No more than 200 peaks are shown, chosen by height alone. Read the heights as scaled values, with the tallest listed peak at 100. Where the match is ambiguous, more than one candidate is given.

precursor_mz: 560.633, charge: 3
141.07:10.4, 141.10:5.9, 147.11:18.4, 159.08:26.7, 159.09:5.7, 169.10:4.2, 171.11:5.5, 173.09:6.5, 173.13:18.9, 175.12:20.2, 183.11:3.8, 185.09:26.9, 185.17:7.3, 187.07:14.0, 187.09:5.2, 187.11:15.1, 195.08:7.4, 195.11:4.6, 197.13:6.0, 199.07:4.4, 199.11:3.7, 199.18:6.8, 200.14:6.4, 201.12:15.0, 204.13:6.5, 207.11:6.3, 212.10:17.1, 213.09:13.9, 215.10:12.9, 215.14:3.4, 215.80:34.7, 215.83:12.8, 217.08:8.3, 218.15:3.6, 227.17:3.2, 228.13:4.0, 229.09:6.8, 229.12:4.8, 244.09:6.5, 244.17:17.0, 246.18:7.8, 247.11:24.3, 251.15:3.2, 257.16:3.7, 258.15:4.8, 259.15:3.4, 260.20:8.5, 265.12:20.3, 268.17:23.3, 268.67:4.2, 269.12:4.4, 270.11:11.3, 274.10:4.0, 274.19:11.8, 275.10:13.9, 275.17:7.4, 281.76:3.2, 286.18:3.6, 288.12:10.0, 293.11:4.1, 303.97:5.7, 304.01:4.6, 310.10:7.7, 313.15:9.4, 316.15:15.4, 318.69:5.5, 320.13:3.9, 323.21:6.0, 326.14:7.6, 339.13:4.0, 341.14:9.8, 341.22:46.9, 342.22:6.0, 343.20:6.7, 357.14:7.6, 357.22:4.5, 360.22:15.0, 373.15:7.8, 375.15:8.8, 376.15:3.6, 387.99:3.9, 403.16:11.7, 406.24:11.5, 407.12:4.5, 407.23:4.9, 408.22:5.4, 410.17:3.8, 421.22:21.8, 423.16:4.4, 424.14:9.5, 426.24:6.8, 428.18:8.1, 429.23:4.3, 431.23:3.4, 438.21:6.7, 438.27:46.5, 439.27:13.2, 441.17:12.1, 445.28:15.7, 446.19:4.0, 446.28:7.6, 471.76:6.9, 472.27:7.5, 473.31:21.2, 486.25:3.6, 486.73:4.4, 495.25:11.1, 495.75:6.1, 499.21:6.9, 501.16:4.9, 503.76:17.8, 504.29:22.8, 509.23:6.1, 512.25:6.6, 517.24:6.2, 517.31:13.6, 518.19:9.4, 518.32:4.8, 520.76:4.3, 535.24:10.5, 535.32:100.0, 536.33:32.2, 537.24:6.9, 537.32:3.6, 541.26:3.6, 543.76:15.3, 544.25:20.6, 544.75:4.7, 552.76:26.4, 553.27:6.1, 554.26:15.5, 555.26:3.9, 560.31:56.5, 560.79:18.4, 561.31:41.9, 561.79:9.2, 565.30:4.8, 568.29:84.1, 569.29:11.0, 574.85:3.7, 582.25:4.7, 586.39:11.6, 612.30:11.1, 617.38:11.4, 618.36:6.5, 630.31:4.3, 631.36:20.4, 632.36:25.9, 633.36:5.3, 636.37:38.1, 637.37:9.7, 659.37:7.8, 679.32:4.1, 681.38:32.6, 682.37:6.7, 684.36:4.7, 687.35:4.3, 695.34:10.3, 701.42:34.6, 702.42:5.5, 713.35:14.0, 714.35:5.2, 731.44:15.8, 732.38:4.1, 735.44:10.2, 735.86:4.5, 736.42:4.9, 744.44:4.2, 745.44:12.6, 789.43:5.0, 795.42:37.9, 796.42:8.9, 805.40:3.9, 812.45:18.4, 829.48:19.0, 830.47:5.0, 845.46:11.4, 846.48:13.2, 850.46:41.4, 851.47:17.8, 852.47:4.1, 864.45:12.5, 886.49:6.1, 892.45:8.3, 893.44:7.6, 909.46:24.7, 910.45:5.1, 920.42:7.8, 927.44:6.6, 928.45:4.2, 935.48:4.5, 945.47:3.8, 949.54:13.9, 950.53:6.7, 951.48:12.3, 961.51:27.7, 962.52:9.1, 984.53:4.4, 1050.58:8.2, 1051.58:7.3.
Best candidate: ADTASALTVDVTPPPPK
Match confidence: very high
PTMs: none
Monoisotopic mass: 1678.8778 Da
Matched intensity: 27%
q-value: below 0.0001
Species: Bos taurus
Observed mass: 1678.877 Da
Order not fixed by the main ion series: A1-D2, A4-L7
Interpreted peaks: 147.11 y1; 244.17 y2; 341.22 y3; 171.11 y3^2; 438.27 y4; 535.32 y5; 268.17 y5^2; 636.37 y6; 318.69 y6^2; 735.44 y7; 850.46 y8; 949.54 y9; 1050.58 y10; 187.07 b2; 288.12 b3; 630.31 b7; 323.21 y3-H2O; 618.36 y6-H2O; 270.11 b3-H2O; 341.14 b4-H2O; 428.18 b5-H2O; 499.21 b6-H2O; 612.30 b7-H2O; 713.35 b8-H2O; 927.44 b10-H2O; 159.08 a2; 286.18 internal-ALT; 343.20 internal-ASAL; 375.15 internal-DTAS; 429.23 internal-LTVD; 268.67 y5^2 M+1; 342.22 y3 M+1; 439.27 y4 M+1; 536.33 y5 M+1; 637.37 y6 M+1; 714.35 b8-H2O M+1; 851.47 y8 M+1; 928.45 b10-H2O M+1; 1051.58 y10 M+1
Another precursor seems to contribute: DPNNLFM(ox)VR (2+), giving 175.12 y1; 213.09 b2; 274.19 y2; 421.22 y3; 441.17 b4; 554.26 b5; 568.29 y4; 681.38 y5; 795.42 y6; 909.46 y7

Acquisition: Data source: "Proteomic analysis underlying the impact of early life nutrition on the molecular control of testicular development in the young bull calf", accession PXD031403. In terms of species, the sample is from Bos taurus. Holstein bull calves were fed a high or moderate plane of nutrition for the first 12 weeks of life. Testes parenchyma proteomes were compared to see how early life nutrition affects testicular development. Sample details: material: testes parenchyma. Digestion: trypsin. MS/MS on Q Exactive, fragmentation by HCD.